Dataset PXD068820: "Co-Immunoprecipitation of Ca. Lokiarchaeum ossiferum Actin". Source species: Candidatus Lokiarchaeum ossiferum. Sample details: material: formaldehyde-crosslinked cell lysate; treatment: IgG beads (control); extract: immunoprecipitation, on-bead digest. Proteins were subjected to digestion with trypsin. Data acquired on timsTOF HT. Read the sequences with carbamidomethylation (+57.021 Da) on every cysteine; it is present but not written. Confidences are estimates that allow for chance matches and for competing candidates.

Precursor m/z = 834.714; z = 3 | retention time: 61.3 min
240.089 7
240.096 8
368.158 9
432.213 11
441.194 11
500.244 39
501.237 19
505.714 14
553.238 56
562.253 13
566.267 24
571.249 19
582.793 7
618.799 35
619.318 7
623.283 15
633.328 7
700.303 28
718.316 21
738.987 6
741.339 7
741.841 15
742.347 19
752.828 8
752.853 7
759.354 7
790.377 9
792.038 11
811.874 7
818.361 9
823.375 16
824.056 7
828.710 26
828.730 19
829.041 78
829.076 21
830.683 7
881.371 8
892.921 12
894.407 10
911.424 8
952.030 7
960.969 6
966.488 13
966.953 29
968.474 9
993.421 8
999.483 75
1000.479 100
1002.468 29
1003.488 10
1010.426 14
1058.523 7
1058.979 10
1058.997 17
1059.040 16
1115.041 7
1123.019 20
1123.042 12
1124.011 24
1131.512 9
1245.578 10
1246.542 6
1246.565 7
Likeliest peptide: none found
Observed mass: 2501.120 Da